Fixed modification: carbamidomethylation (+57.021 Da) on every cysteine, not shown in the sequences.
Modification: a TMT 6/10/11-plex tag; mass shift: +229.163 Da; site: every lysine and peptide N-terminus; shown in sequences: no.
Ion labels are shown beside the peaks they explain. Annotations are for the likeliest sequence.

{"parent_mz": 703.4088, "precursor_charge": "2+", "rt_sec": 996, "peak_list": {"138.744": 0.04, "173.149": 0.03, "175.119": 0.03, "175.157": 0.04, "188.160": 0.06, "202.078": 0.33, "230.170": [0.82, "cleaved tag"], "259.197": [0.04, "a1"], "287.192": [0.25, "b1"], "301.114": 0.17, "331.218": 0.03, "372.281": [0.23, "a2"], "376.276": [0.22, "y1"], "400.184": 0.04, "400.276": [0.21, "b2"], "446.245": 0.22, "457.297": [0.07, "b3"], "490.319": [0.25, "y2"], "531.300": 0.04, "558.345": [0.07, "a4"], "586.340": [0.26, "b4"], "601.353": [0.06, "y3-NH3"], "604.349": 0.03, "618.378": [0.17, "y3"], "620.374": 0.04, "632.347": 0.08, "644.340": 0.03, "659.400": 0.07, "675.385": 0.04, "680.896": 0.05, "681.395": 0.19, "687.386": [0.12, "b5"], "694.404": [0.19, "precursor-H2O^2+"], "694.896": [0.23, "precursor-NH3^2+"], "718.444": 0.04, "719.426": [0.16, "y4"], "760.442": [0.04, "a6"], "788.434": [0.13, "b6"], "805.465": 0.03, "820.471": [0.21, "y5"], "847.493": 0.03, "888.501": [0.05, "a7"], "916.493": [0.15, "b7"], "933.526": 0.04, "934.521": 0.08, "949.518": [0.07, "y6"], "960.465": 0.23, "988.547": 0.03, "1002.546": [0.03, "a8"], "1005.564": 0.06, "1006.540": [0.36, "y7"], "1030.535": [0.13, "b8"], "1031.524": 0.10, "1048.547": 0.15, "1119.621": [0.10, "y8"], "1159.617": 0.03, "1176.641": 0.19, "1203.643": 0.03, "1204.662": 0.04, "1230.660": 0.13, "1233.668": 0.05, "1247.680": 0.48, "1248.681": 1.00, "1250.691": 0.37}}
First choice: GIGETTQNK (99%)
Molecular formula: C54[13C]8H106N14[15N]2O20; Precursor mass error: +3.7 ppm; Bond coverage: 8 of 8; Precursor neutral mass: 1404.803 Da; Order not shown by the fragments: none

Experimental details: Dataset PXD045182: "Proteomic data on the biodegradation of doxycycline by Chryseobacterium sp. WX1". Sample species: Chryseobacterium sp. P567. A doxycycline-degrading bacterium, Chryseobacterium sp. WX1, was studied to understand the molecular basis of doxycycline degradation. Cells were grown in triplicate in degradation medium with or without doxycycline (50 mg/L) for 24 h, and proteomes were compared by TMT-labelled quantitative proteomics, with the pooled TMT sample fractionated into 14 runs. The sample: strain: WX1; material: cells; time: 24 h; medium: doxycycline degradation medium. Cleaved with trypsin. The instrument in this experiment was Orbitrap Exploris 480; ions were fragmented by HCD.